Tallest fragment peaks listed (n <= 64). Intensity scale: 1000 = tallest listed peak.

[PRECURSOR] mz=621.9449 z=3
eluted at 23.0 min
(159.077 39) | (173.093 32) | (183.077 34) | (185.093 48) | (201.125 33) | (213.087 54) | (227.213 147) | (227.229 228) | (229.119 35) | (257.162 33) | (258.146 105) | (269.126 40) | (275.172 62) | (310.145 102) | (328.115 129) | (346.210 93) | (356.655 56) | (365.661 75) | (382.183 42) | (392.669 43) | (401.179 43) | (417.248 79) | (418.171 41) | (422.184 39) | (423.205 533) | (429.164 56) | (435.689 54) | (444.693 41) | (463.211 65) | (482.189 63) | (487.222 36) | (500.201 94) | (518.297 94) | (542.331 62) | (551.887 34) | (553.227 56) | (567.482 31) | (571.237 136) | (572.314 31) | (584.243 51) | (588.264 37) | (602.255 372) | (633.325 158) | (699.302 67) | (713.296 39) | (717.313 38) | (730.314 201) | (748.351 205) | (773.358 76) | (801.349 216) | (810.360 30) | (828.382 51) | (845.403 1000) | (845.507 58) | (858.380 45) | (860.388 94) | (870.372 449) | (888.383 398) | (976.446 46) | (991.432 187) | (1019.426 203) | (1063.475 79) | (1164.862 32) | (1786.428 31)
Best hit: ERNSDQASMPDDTAAQK
Confidence in the match: 0.99
Theoretical neutral mass: 1862.8065 Da
Intensity explained: 81%
Bond coverage: 12 of 16
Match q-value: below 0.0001
Protein: Myosin-9a isoform X1 (myh9a, A0A8M2BD16)
Residues: 362-378
Taxon: Danio rerio
Residues whose order the peaks leave open: E1-S4, Q16-K17
Peak labels: 159.077: internal-AS, 173.093: internal-TA, 185.093: internal-PD-CO, 213.087: internal-PD, 257.162: y2-H2O, 258.146: y2-NH3, 269.126: b2-NH3, 275.172: y2, 328.115: internal-PDD, 346.210: y3, 356.655: b6-H2O++, 365.661: b6++, 382.183: b3-H2O, 392.669: b7-NH3++, 401.179: b7++, 417.248: y4, 423.205: y8++, 429.164: internal-PDDT, 435.689: b8-H2O++, 444.693: b8++, 487.222: b4, 500.201: internal-PDDTA, 518.297: y5, 571.237: internal-PDDTAA, 584.243: b5-H2O, 602.255: b5, 633.325: y6, 730.314: b6, 748.351: y7, 773.358: a7, 801.349: b7, 828.382: y8-NH3, 845.403: y8, 860.388: a8, 870.372: b8-H2O, 888.383: b8, 976.446: y9, 991.432: a9, 1019.426: b9, 1063.475: y10

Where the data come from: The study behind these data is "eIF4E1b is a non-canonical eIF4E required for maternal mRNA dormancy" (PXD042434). Derived from Danio rerio. Digestion was done with trypsin. The experiment used HCD for fragmentation.